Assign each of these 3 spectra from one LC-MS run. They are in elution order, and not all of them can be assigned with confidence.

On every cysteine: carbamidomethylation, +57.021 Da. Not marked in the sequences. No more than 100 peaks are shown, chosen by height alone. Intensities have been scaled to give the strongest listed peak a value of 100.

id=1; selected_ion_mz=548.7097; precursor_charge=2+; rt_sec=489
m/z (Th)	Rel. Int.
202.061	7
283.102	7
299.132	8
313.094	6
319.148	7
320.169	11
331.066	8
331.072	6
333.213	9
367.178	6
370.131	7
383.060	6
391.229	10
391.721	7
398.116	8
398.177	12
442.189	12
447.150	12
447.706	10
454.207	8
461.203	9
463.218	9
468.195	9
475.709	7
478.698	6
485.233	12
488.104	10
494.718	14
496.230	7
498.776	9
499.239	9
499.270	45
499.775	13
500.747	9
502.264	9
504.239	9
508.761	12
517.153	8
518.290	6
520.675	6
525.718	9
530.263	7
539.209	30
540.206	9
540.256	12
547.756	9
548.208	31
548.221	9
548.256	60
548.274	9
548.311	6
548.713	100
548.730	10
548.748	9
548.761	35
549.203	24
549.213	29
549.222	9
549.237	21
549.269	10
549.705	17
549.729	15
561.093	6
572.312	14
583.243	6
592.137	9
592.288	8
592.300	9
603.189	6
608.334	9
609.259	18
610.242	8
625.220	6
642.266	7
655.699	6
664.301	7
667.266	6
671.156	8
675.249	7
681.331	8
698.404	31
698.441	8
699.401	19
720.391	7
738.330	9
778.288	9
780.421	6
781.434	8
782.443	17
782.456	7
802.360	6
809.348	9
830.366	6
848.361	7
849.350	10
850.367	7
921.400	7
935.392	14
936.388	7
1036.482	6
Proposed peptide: no peptide assigned

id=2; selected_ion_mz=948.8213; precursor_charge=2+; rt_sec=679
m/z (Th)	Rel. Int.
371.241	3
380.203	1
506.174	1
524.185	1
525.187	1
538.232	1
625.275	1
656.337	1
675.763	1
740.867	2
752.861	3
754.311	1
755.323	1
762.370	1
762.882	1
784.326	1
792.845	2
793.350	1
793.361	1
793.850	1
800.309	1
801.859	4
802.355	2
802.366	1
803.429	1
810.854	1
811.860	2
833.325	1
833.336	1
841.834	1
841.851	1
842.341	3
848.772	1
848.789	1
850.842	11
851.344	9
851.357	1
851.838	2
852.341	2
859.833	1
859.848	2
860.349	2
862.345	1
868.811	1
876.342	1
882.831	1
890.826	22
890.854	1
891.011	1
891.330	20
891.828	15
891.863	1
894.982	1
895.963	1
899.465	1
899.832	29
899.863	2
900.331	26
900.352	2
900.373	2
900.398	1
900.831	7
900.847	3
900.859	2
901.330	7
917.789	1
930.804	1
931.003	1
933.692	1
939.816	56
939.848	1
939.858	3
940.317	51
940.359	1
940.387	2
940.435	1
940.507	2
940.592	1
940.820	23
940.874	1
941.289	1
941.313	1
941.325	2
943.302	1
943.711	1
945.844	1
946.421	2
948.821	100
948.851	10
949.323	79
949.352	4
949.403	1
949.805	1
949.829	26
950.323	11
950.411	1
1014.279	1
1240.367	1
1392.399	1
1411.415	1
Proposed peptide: EAS[Phospho]RES[Phospho]S[Phospho]RDTS[Phospho]PVR
Confidence: 0.75
Close rivals: something else, probability 0.25
Ions assigned:
371.24  y(3)
506.17  b(4)-H2O
524.19  b(4)
538.23  y(4)
656.34  y(6)-H3PO4
754.31  y(6)
848.77  y(12)^2
899.83  precursor-H3PO4^2
900.33  precursor-H3PO4^2 13C
939.82  precursor-H2O^2
940.32  precursor-H2O^2 13C
948.82  precursor^2
949.32  precursor^2 13C
1240.37  b(9)-H2O

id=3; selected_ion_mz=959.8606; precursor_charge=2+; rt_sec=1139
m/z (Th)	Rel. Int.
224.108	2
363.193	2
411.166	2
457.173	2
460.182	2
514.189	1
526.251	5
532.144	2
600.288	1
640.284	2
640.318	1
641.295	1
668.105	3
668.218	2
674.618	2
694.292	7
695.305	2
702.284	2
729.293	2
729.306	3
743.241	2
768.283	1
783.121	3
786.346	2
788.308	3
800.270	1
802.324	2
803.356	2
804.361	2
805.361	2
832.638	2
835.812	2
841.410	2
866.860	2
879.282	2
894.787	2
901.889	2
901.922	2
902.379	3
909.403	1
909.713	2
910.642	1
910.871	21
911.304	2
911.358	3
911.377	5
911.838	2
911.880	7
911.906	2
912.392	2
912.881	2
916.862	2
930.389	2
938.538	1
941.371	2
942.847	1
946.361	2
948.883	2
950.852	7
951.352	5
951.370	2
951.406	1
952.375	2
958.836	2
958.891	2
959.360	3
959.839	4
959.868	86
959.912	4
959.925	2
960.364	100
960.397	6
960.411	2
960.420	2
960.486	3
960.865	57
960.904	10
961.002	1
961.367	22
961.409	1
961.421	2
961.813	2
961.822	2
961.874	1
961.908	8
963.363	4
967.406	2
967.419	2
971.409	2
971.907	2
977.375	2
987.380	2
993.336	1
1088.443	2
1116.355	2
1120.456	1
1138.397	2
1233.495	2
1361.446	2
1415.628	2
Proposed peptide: SY[Phospho]NSPGGGGGSDYNYESK
Confidence: 0.45
Close rivals: SYNS[Phospho]PGGGGGSDYNYESK, probability 0.45; S[Phospho]YNSPGGGGGSDYNYESK, probability 0.10
These differ only in where the modification sits.
Ions assigned (first sequence):
363.19  y(3)
526.25  y(4)
532.14  b(4)
640.28  y(5)
668.22  b(6)-H2O
694.29  y(14)^2
729.29  y(15)-NH3^2
743.24  b(7)
800.27  b(8)
803.36  y(6)
804.36  y(6) 13C
805.36  y(6) 13C2
910.87  precursor-H3PO4^2
911.38  precursor-H3PO4^2 13C
911.88  precursor-H3PO4^2 13C2
950.85  precursor-H2O^2
951.35  precursor-H2O^2 13C
1116.36  b(12)
1233.50  y(12)

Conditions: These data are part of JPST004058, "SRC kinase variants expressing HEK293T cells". In terms of species, the sample is from Homo sapiens. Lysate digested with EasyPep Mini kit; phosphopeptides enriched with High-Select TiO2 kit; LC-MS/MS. Conditions of this sample: strain: HEK293T; material: cell lysate; extract: TiO2 phosphopeptide enrichment. The sample was digested using trypsin.